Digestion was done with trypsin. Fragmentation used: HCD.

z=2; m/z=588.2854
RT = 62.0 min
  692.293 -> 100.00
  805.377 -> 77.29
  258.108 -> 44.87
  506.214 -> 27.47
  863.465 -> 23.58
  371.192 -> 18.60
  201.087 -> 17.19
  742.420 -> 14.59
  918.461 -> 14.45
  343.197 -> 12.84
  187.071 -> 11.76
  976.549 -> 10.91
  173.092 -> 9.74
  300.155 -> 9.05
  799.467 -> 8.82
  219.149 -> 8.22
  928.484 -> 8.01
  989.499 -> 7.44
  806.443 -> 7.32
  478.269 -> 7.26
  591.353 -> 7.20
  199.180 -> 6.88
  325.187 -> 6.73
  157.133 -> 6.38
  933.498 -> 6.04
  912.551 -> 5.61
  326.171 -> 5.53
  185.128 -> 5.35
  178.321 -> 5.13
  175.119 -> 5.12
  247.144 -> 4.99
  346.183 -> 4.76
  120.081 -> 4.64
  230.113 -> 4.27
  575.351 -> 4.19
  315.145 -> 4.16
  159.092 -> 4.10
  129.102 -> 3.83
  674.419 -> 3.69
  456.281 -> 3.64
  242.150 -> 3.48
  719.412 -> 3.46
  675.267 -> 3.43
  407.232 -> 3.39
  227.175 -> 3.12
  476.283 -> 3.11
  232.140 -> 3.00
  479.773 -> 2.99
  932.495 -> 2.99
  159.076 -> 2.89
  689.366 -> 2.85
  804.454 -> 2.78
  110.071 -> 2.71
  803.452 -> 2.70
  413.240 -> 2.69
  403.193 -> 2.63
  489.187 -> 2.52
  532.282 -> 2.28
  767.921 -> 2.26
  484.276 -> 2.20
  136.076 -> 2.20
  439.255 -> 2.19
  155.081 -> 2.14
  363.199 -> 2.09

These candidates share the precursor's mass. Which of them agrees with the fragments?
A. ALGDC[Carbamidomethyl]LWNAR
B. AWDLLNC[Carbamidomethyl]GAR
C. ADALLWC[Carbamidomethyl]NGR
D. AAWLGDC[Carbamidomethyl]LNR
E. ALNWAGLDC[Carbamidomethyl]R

C

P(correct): 99%
Peak labels: 175.119 is y1+ | 232.140 is y2+ | 346.183 is y3+ | 506.214 is y4+ | 692.293 is y5+ | 805.377 is y6+ | 403.193 is y6++ | 918.461 is y7+ | 989.499 is y8+ | 187.071 is b2+ | 258.108 is b3+ | 371.192 is b4+ | 484.276 is b5+ | 489.187 is y4-NH3+ | 675.267 is y5-NH3+ | 159.076 is a2+ | 230.113 is a3+ | 343.197 is a4+ | 456.281 is a5+ | 157.133 is AL-CO internal | 185.128 is AL internal | 199.180 is LL-CO internal | 227.175 is LL internal | 300.155 is DAL internal | 413.240 is DALL internal | 159.092 is immonium W
Likely co-fragmented peptide: AELGSQLAM[Oxidation]LK (2+), giving 201.087 is b2+ | 407.232 is y3+ | 478.269 is y4+ | 591.353 is y5+ | 719.412 is y6+ | 806.443 is y7+ | 863.465 is y8+ | 976.549 is y9+